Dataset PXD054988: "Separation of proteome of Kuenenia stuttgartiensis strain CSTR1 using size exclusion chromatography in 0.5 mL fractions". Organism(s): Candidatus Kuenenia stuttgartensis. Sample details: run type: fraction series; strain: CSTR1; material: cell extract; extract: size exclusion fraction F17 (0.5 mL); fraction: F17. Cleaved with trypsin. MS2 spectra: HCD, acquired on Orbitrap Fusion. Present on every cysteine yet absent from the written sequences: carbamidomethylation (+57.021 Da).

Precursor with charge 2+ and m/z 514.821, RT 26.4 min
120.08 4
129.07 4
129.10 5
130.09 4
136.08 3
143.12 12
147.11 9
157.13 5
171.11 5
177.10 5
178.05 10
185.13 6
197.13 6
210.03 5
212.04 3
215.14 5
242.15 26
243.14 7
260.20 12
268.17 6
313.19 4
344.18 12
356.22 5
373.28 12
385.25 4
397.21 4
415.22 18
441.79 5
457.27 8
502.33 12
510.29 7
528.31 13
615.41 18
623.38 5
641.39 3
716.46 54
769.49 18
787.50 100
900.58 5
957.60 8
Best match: AGIATLEILK
Confidence: 99%
Modified residues: none; Chemical formula: C47H85N11O14; Monoisotopic mass: 1027.6277 Da; Cleavages seen: 9 of 9; Precursor neutral mass: 1027.627 Da; Order taken from the database: none
Peak labels: 129.07 b2; 129.10 y1-H2O; 130.09 y1-NH3; 143.12 GI-CO internal; 147.11 y1; 157.13 IA-CO internal; 171.11 GI internal; 185.13 IA internal; 197.13 TL-H2O internal; 215.14 TL internal; 242.15 b3; 243.14 LE internal; 260.20 y2; 313.19 b4; 344.18 TLE internal; 356.22 LEI internal; 373.28 y3; 385.25 y7-H2O++; 415.22 ATLE internal; 441.79 y8-H2O++; 457.27 TLEI internal; 502.33 y4; 615.41 y5; 716.46 y6; 769.49 y7-H2O; 787.50 y7; 900.58 y8; 957.60 y9